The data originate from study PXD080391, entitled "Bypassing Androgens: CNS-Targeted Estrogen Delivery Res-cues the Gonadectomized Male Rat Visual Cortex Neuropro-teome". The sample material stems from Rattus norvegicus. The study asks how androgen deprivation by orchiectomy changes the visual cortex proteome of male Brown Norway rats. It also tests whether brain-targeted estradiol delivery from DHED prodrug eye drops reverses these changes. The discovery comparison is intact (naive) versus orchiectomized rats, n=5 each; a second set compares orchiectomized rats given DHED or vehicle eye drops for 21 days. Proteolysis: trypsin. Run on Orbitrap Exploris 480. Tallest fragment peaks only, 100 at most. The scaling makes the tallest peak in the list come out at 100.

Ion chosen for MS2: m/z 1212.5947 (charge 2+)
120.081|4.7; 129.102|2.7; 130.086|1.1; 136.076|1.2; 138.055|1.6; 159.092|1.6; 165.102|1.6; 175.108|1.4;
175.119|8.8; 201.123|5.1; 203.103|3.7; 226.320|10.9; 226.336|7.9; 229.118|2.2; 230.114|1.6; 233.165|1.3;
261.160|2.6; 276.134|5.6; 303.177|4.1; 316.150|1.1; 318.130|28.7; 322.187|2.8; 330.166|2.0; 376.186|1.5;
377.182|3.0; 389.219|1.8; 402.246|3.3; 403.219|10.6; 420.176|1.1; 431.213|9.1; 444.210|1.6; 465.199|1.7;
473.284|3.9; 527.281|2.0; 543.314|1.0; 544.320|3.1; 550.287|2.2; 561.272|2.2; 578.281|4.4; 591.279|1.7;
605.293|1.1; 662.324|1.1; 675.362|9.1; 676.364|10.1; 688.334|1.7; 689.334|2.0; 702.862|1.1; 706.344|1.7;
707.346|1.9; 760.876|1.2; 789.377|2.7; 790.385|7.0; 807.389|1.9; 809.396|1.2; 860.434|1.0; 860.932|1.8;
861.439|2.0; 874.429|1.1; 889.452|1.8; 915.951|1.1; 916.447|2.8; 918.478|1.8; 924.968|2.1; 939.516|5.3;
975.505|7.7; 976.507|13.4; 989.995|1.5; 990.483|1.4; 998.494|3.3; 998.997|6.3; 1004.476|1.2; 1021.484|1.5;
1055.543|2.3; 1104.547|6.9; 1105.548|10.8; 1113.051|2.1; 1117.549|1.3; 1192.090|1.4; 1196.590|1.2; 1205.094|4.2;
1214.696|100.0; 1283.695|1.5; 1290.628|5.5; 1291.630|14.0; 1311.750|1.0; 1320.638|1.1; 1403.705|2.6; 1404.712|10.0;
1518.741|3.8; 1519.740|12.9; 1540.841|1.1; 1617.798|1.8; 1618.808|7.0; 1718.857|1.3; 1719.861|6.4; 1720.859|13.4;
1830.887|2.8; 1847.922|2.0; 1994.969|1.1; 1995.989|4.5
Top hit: TTDIFQTVDLWEGKDMAAVQR (high)
Elemental formula: C106H166N28O35S
Mass error: -1.8 ppm
Explained intensity: 33%
Bonds covered: 19 of 20
Protein's organism: Rattus norvegicus
Measured neutral mass: 2423.175 Da
Residues whose order the peaks leave open: none
Fragment assignments: 318.13 -> b3; 403.22 -> a4; 675.36 -> y6; 431.21 -> b4; 175.12 -> y1; 975.51 -> y9; 790.39 -> y7; 1104.55 -> y10; 1290.63 -> y11; 120.08 -> immonium F; 578.28 -> b5; 303.18 -> y2; 473.28 -> y4; 1518.74 -> y13; 203.10 -> b2; 402.25 -> y3; 544.32 -> y5; 377.18 -> int. FQT; 789.38 -> b7-H2O; 1403.71 -> y12; 550.29 -> a5; 330.17 -> int. TDI; 807.39 -> b7; 389.22 -> int. IFQ; 918.48 -> y8; 1617.80 -> y14; 688.33 -> b6-H2O; 706.34 -> b6; 159.09 -> immonium W; 444.21 -> int. QTVD; 1021.48 -> b9; 376.19 -> int. DIF; 175.11 -> a2; 1117.55 -> b10-NH3; 1718.86 -> y15; 1320.64 -> b11; 316.15 -> int. TVD